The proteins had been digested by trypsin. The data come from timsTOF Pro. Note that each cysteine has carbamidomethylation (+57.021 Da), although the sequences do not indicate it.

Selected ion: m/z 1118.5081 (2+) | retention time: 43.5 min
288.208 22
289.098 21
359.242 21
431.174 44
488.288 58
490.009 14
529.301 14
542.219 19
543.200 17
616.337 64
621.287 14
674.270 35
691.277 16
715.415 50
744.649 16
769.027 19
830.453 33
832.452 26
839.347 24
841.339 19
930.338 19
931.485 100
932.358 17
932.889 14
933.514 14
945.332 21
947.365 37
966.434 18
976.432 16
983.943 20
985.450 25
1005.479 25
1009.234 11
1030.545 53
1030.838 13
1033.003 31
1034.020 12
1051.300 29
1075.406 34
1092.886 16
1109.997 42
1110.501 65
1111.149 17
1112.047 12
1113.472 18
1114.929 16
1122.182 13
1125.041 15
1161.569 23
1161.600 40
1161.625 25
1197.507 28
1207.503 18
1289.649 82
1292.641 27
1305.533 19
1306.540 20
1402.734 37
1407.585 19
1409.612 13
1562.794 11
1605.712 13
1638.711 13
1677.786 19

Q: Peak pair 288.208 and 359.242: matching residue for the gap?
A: The residue matching the gap of 71.034 is alanine (A), residue mass 71.037.

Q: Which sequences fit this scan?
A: GNVCQDCIQMVTDVQEALR
Match confidence: 99%

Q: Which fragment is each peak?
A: y_8 931.485, y_11 1289.649, parent-NH3++ M+1 1110.501, y_5 616.337, y_4 488.288, y_9 1030.545, y_6 715.415, b_4 431.174, parent-NH3++ 1109.997, y_10 1161.600, b_8 947.365, y_12 1402.734, y_7 830.453, y_2 288.208, y_3 359.242, internal-CQ 289.098, b_11 M+1 1306.540, b_8-NH3 930.338, y_14 1677.786, b_11 1305.533, y_13 1562.794

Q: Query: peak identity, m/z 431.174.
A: At m/z 431.174 the ion is b_4, which denotes the first 4 residues (GNVC), charge 1+.

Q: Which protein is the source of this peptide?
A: Prosaposin (PSAP, A0AC11C3C5), residues 196 to 214; number of other genes with the same peptide: 1.

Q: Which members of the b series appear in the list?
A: b4, b8 and b11.